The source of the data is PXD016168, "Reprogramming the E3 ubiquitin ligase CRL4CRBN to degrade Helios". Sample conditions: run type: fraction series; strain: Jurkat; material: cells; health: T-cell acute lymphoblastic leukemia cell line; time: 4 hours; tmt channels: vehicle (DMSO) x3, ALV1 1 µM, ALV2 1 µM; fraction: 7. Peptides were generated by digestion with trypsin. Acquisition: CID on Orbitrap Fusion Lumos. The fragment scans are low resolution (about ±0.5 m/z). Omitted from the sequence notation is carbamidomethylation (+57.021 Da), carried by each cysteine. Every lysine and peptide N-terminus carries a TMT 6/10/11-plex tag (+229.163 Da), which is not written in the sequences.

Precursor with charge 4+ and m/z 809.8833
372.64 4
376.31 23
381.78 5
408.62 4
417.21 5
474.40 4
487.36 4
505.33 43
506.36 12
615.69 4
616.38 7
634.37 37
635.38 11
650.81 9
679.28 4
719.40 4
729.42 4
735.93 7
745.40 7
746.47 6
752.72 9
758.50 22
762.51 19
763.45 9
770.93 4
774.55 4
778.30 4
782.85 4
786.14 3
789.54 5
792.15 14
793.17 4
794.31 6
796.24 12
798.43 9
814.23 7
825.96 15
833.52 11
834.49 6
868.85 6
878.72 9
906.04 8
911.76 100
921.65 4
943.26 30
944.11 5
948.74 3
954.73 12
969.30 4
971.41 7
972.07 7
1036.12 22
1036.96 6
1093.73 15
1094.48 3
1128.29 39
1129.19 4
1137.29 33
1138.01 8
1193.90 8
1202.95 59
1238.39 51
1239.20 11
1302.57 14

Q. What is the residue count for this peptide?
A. It contains 24 residues.

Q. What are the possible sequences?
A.
* TWSTDDFFAGLREEGEDSMAQEEK	99%

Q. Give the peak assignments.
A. 376.31 [y_1+], 381.78 [y_4++], 487.36 [y_2-H2O+], 505.33 [y_2+], 506.36 [y_2+ isotope], 616.38 [y_3-H2O+], 634.37 [y_3+], 635.38 [y_3+ isotope], 650.81 [b_9++], 745.40 [y_4-NH3+], 762.51 [y_4+], 763.45 [y_4+ isotope], 833.52 [y_5+], 834.49 [y_5+ isotope], 878.72 [b_13++ or y_21+++], 943.26 [b_14++], 971.41 [b_15++], 1036.12 [b_16++], 1093.73 [b_17++], 1128.29 [b_18-H2O++], 1137.29 [b_18++], 1202.95 [b_19++], 1238.39 [b_20++], 1302.57 [b_21++]

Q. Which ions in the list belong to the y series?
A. y1, y2, y3, y4 and y5.